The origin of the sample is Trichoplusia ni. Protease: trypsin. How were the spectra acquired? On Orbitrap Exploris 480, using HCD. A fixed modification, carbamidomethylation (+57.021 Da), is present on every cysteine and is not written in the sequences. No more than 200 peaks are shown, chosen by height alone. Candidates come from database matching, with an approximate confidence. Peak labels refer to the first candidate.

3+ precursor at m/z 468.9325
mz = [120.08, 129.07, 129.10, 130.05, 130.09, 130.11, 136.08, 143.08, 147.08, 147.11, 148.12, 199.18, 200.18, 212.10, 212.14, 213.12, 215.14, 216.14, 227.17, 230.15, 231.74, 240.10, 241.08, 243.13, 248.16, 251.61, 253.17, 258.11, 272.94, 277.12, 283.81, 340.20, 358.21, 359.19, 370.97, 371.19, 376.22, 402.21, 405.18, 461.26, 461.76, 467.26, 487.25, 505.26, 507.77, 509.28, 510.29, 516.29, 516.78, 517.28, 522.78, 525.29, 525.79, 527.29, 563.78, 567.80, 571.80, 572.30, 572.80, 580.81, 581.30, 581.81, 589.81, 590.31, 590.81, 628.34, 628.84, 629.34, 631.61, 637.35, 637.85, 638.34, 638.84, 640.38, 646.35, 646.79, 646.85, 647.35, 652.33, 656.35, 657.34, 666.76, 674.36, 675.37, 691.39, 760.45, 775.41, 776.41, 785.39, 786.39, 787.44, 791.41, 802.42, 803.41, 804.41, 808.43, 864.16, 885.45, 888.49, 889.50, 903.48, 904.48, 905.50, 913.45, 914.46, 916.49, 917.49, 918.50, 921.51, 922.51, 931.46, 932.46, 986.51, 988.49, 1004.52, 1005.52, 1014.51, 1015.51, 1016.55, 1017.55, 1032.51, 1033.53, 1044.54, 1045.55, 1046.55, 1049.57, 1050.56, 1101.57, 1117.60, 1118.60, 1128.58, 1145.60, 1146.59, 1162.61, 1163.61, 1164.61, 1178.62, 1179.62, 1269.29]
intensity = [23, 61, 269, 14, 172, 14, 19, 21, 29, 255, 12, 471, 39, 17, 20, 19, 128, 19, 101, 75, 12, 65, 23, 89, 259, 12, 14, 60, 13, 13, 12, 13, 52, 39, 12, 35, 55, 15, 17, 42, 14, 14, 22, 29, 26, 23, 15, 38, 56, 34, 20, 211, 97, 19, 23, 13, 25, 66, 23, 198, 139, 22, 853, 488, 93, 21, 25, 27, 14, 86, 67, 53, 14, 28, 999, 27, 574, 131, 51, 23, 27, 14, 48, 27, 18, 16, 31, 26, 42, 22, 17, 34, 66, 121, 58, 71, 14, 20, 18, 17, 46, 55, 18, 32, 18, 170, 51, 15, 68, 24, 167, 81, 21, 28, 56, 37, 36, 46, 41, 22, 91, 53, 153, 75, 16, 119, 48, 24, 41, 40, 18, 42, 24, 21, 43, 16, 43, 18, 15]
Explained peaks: 120.08 is Imm-F, 129.10 is y1-H2O, 130.09 is y1-NH3, 130.11 is y1-H2O 13C, 147.11 is y1, 148.12 is y1 13C, 199.18 is a2, 200.18 is a2 13C, 215.14 is int. LE-CO, 216.14 is int. LE-CO 13C, 227.17 is b2, 230.15 is y2-H2O, 240.10 is int. EQ-H2O, 243.13 is int. LE, 248.16 is y2, 258.11 is int. EQ, 277.12 is int. FE, 358.21 is y3-H2O, 359.19 is y3-NH3, 371.19 is int. LEQ, 376.22 is y3, 405.18 is int. FEQ, 461.26 is y7++, 461.76 is y7++ 13C, 487.25 is y4-H2O, 505.26 is y4, 516.29 is y8-H2O++, 516.78 is y8-NH3++, 517.28 is y8-NH3++ 13C, 525.29 is y8++, 525.79 is y8++ 13C, 527.29 is int. EQLR, 580.81 is y9-H2O++, 581.30 is y9-H2O++ 13C, 581.81 is y9-H2O++ 13C2, 589.81 is y9++, 590.31 is y9++ 13C, 590.81 is y9++ 13C2, 637.35 is y10-H2O++, 637.85 is y10-H2O++ 13C, 638.34 is y10-H2O++ 13C2, 638.84 is y10-H2O++ 13C3, 646.35 is y10++, 646.85 is y10++ 13C, 647.35 is y10++ 13C2, 652.33 is y5, 791.41 is y6-NH3, 808.43 is y6, 904.48 is y7-NH3, 921.51 is y7, 922.51 is y7 13C, 1049.57 is y8, 1178.62 is y9, 1179.62 is y9 13C
Ranked matches:
* ILEQLRFEQTK: firm
Mods: none | Formula: C63H105N17O19 | Calculated monoisotopic mass: 1403.7773 Da | Mass error: -1.1 ppm | Share of listed intensity explained: 70% | Bond coverage: 10 of 10 | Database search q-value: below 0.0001 | Protein's organism: Trichoplusia ni